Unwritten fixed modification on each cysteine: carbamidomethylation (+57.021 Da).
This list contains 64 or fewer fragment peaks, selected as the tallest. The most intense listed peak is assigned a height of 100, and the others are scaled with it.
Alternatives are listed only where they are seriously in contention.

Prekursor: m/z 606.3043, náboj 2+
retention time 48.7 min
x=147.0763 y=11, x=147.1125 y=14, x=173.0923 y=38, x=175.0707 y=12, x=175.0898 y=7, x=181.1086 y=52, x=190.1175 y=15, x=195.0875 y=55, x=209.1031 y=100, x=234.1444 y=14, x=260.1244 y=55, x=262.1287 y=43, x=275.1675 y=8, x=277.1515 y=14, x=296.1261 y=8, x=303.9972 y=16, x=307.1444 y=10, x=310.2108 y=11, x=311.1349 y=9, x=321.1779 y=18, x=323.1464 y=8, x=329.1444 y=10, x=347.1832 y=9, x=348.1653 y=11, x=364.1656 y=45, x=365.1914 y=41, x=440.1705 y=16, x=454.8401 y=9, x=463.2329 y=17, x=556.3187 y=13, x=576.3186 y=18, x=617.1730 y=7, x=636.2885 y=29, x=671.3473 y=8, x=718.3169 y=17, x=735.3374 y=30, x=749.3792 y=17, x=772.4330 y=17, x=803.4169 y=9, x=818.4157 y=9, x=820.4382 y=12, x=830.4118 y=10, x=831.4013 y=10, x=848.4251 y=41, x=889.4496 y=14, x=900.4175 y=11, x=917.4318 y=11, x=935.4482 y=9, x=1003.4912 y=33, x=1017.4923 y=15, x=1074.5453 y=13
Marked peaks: y1 (147.11) | a2 (181.11) | b2 (209.10) | b3-18 (262.13) | y2 (307.14) | int. PVL (310.21) | y3 (364.17) | b4 (440.17) | y4 (463.23) | y5 (576.32) | b6 (636.29) | b7 (749.38) | y7 (772.43) | y9 (1003.49) | y10 (1074.55)
Possible sequences:
1) HAACPVLVGCK - very strong, 99%
Calculated mass: 1210.5951 Da | Mass error: -0.9 ppm | Bond coverage: 8 of 10 | Source protein: Prolyl 4-hydroxylase subunit alpha-2 (P4HA2, O15460) | Observed mass: 1210.594 Da | Order not fixed by the main ion series: A3-C4, P5-V6

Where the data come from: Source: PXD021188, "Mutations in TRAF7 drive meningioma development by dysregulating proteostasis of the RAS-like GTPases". Biological source: Homo sapiens. Sample details: material: primary meningeal cells; extract: tryptic digest, total proteome. Proteolytic enzyme: trypsin. Mass spectrometer: Q Exactive HF.